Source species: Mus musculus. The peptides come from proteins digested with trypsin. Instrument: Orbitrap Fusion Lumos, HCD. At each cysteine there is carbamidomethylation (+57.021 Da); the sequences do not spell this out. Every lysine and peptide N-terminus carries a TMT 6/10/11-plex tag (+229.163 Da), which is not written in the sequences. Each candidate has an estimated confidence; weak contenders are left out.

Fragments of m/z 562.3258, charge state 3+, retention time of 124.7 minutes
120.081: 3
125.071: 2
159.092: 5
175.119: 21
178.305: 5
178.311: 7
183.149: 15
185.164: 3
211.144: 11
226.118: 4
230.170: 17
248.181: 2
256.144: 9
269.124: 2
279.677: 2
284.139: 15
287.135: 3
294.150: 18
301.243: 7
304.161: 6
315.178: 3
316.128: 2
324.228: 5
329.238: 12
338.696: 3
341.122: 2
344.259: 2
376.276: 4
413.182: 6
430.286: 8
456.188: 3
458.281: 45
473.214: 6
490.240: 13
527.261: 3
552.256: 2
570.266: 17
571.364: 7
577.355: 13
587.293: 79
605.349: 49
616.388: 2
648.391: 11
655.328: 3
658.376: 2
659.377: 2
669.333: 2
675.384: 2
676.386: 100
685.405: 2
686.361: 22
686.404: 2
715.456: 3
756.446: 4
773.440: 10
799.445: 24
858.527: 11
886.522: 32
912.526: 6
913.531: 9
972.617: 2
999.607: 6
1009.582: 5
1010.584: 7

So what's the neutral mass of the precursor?
That works out to 1683.956 Da: (m/z − 1.00728) × 3.

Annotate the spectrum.
Imm-F = 120.081 | Imm-W = 159.092 | y1+ = 175.119 | internal PL-CO = 183.149 | internal PL = 211.144 | intact tag = 230.170 | internal PW-CO = 256.144 | internal PW = 284.139 | y2-NH3+ = 287.135 | y4++ = 294.150 | a1+ = 301.243 | y2+ = 304.161 | internal WE = 316.128 | internal PLL = 324.228 | b1+ = 329.238 | internal PWE = 413.182 | a2+ = 430.286 | b2+ = 458.281 | y3-NH3+ = 473.214 | y3+ = 490.240 | y4-NH3+ = 570.266 | a3+ = 577.355 | y4+ = 587.293 | b3+ = 605.349 | a4+ = 648.391 | b4-H2O+ = 658.376 | y5-NH3+ = 669.333 | b4+ = 676.386 | y5+ = 686.361 | b5+ = 773.440 | y6+ = 799.445 | a6+ = 858.527 | b6+ = 886.522 | y7+ = 912.526 | b7+ = 999.607 | y8+ = 1009.582

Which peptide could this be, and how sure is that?
VEFAPLLVPWER
Confidence: almost certain, 99%